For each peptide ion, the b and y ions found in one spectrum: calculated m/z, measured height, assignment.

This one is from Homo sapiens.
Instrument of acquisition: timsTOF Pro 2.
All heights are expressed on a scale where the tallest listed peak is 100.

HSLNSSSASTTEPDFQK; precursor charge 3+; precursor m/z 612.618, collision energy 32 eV
<peaks>
225.098 : 100 = b2+
452.225 : 70 = b4+
537.267 : 57 = y4+
634.320 : 82 = y5+
763.362 : 70 = y6+
784.358 : 86 = b8+
864.410 : 46 = y7+
871.390 : 70 = b9+
965.457 : 33 = y8+
1052.490 : 17 = y9+
</peaks>

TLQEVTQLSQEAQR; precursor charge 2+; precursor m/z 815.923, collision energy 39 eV
<peaks>
303.178 : 73 = y2+
343.198 : 37 = b3+
374.215 : 63 = y3+
472.240 : 62 = b4+
503.257 : 30 = y4+
571.309 : 100 = b5+
631.316 : 43 = y5+
672.356 : 18 = b6+
718.348 : 81 = y6+
800.415 : 22 = b7+
831.432 : 62 = y7+
913.499 : 18 = b8+
959.490 : 61 = y8+
1000.531 : 11 = b9+
1060.538 : 48 = y9+
1128.589 : 18 = b10+
1159.607 : 47 = y10+
1257.632 : 24 = b11+
1288.649 : 5 = y11+
1328.669 : 20 = b12+
1416.708 : 16 = y12+
1456.728 : 23 = b13+
</peaks>

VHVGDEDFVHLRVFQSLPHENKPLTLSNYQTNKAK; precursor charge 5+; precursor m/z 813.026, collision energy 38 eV
<peaks>
237.135 : 100 = b2+
336.203 : 22 = b3+
483.754 : 34 = y8++
527.270 : 47 = y9++
561.336 : 34 = y5+
583.812 : 36 = y10++
634.336 : 30 = y11++
689.394 : 27 = y6+
739.404 : 47 = y13++
852.457 : 31 = y7+
889.952 : 67 = b15++
899.389 : 61 = b8+
933.468 : 3 = b16++
966.500 : 31 = y8+
993.524 : 46 = y17++
998.458 : 23 = b9+
1042.050 : 68 = y18++
1053.532 : 7 = y9+
1463.798 : 8 = y25++
</peaks>